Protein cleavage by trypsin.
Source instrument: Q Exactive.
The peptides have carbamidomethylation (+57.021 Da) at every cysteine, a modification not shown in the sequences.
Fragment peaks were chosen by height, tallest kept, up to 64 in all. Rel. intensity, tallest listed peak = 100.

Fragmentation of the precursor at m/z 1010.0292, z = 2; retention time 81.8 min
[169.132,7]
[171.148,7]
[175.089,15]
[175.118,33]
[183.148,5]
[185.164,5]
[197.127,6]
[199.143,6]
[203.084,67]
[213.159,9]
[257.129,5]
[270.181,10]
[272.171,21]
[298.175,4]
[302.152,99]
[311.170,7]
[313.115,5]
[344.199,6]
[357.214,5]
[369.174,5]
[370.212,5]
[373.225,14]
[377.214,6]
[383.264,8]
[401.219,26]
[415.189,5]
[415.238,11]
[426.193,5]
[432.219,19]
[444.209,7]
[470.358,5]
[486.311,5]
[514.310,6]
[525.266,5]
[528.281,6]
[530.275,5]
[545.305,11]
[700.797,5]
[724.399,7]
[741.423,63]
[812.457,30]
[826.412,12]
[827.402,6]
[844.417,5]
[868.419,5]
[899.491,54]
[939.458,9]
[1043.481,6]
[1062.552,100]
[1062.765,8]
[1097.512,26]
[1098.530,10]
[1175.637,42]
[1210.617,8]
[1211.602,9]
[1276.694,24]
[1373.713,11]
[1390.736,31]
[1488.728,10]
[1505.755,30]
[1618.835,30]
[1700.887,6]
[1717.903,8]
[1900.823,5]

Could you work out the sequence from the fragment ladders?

Taking the precursor at m/z 1010.0292 with its charge of 2+, we get a neutral mass of 2018.044 Da.

Take water plus a proton (19.018) as the start and read the y series from the C-terminus:
y1 175.118: +156.100 = R
y3 432.219: +257.101 = a gap consistent with A + W, or C(+57.02) + P, or E + Q
y4 545.305: +113.086 = L/I
y6 741.423: +196.118 = a gap consistent with P + V
y7 812.457: +71.034 = A
y8 899.491: +87.034 = S
y9 1062.552: +163.061 = Y
y10 1175.637: +113.085 = L/I
y11 1276.694: +101.057 = T
y12 1390.736: +114.042 = N
y13 1505.755: +115.019 = D
y14 1618.835: +113.080 = L/I
y15 1717.903: +99.068 = V
From the final y ion to the full peptide (MH+): 301.15 = a stretch of undetermined residues

b series, read from the N-terminus, beginning at a proton (1.007):
b2 203.084: +202.077 = a gap consistent with A + M, or D + S, or T + T
b3 302.152: +99.068 = V
b4 401.219: +99.067 = V
b 844.417: +443.198 = a stretch of undetermined residues

Partial sequence: <202.077>VVLDNTLYSA<196.118>L<257.101>R. Leu and Ile weigh the same, so both are written L.

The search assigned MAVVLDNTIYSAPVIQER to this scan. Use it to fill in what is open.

The gap of 202.077 is MA, calculated 202.078.
The gap of 196.118 is PV, calculated 196.121.
The gap of 257.101 is QE, calculated 257.101.
The peptide's calculated mass is 2018.051 Da.

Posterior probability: 0.99
Peak identities:
  1062.552 y9
  302.152 b3
  203.084 b2
  741.423 y6
  899.491 y8
  1175.637 y10
  175.118 y1
  1390.736 y12
  812.457 y7
  1505.755 y13
  1618.835 y14
  401.219 b4
  1276.694 y11
  432.219 y3
  175.089 a2
  373.225 a4
  826.412 b8-H2O
  1373.713 y12-NH3
  545.305 y4
  1488.728 y13-NH3
  270.181 internal AVV
  213.159 internal VL
  383.264 internal AVVL
  1717.903 y15
  169.132 internal PV-CO
  171.148 internal VV-CO
  444.209 internal LDNT
  724.399 y6-NH3
  199.143 internal VV
  1700.887 y15-NH3
  197.127 internal PV
  528.281 y4-NH3
  844.417 b8
  415.189 y3-NH3
  185.164 internal VL-CO